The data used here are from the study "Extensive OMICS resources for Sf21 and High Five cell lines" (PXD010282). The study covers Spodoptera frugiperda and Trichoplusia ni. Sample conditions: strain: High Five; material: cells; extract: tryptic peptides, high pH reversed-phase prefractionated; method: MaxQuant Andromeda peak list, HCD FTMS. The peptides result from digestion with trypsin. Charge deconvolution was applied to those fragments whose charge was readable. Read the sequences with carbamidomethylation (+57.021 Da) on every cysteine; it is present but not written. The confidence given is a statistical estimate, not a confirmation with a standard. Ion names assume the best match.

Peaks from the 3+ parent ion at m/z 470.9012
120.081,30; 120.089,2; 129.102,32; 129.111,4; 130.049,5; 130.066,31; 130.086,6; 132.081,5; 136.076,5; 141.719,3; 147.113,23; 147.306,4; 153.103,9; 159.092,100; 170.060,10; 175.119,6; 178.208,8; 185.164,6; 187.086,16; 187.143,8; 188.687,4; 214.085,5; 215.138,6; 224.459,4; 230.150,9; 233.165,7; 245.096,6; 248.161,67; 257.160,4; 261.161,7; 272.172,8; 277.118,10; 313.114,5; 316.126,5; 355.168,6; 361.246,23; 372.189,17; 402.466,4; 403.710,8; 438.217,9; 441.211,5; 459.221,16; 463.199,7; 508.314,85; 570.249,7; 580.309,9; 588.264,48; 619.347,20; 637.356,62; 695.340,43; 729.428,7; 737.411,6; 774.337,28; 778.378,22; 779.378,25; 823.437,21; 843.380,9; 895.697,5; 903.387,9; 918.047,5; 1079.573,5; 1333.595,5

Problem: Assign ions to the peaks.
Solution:
mz,ion
120.081,b2-H2O++
129.102,y1-H2O
130.086,y1-NH3
147.113,y1
159.092,W immonium
187.143,int(LT-CO)
215.138,int(LT)
230.150,y2-H2O
233.165,int(FL-CO)
248.161,y2
257.160,b2
261.161,int(FL)
277.118,int(EF)
361.246,y3
372.189,b3
403.710,y6-NH3++
441.211,b4-H2O
459.221,b4
463.199,int(WEF)
508.314,y4
570.249,b5-H2O
588.264,b5
619.347,y5-H2O
637.356,y5
774.337,b6
823.437,y6
903.387,b7

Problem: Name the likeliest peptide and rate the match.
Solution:
* KQDSEWEFLTK (0.99)

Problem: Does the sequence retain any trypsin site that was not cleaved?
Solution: 1 altogether: after K1.

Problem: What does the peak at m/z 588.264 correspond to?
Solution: The peak at m/z 588.264 is assigned to b5, which represents the first 5 residues (KQDSE), charge 1+.